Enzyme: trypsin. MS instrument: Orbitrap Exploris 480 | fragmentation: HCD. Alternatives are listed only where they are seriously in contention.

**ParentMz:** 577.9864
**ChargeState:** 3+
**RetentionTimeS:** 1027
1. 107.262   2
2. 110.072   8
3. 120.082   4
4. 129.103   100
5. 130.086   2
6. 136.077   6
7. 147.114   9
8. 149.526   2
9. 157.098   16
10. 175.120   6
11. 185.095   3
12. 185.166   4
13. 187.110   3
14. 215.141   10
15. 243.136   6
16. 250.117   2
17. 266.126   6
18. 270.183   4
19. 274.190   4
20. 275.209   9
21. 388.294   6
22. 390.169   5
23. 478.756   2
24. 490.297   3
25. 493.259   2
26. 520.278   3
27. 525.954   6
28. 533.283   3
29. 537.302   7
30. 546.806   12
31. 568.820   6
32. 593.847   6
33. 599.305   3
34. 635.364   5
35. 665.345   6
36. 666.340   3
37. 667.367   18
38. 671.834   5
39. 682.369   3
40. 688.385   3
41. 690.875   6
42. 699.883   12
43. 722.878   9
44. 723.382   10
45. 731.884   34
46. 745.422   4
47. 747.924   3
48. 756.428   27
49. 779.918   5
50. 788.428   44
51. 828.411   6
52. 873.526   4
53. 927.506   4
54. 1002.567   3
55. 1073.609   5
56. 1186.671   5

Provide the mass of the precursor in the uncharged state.
1730.937 Da, obtained as 3 × (m/z − 1.00728).

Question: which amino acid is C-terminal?
Lysine [K].

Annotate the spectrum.
147.114	y1
275.209	y2
388.294	y3
745.422	y6
873.526	y7
1002.567	y8
1073.609	y9
537.302	y9^2
1186.671	y10
593.847	y10^2
667.367	y11^2
731.884	y12^2
788.428	y13^2
525.954	y13^3
157.098	b2
270.183	b3
130.086	y1-NH3
635.364	y11-CH4SO^2
699.883	y12-CH4SO^2
722.878	y12-H2O^2
723.382	y12-NH3^2
756.428	y13-CH4SO^2
779.918	y13-NH3^2
129.103	a2
215.141	int(IE-CO)
243.136	int(IE)
390.169	int(IEM(ox))

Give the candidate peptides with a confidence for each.
GVIEM(ox)LAEKNQDIKK (99%)